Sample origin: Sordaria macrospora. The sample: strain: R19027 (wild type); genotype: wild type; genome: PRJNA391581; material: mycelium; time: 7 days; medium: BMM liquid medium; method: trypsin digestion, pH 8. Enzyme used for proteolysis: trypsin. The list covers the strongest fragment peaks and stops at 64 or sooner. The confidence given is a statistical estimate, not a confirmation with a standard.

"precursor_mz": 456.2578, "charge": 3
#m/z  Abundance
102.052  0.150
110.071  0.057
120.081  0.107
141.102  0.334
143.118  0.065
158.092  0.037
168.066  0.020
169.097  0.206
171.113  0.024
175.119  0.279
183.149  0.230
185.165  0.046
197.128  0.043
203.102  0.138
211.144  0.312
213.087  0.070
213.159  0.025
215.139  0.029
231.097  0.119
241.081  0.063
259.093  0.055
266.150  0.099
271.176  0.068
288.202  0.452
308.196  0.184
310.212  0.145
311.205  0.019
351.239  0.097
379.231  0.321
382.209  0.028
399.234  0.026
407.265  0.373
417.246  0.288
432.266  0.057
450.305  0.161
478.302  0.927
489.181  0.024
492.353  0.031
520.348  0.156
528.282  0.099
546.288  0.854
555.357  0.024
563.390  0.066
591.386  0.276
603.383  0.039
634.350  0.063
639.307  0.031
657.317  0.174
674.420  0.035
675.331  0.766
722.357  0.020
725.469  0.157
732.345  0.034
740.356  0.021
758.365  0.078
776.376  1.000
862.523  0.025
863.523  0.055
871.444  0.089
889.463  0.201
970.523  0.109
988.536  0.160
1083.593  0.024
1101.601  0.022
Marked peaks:
y1: 175.119
y2: 288.202
y3: 417.246
y4: 546.288
y5: 675.331
y6: 776.376
y7: 889.463
y8: 988.536
b2: 169.097
b3: 266.150
b4: 379.231
b5: 478.302
b6: 591.386
y1-NH3: 158.092
y2-NH3: 271.176
y3-H2O: 399.234
y4-H2O: 528.282
y5-H2O: 657.317
y6-H2O: 758.365
y7-H2O: 871.444
y8-H2O: 970.523
b7-H2O: 674.420
a2: 141.102
a4: 351.239
a5: 450.305
a6: 563.390
int PL-CO: 183.149
int LV-CO: 185.165
int IT-H2O: 197.128
int TE-CO: 203.102
int PL: 211.144
int TE-H2O: 213.087
int LV: 213.159
int IT: 215.139
int TE: 231.097
int EE-H2O: 241.081
int EE: 259.093
int PPL: 308.196
int PLV: 310.212
int PPLV: 407.265
int TEEE: 489.181
int PPLVI: 520.348
Best match: APPLVITEEELR (confident, 99%)
Modified residues: none; Chemical formula: C61H103N15O20; Theoretical neutral mass: 1365.7504 Da; Bond coverage: 10 of 11; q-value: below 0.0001; Protein: Ornithine aminotransferase (SMACR_02234, A0A8S8ZBE3); Location: 419-430; Protein's organism: Sordaria macrospora; Measured neutral mass: 1365.752 Da; Order taken from the database: A1-P2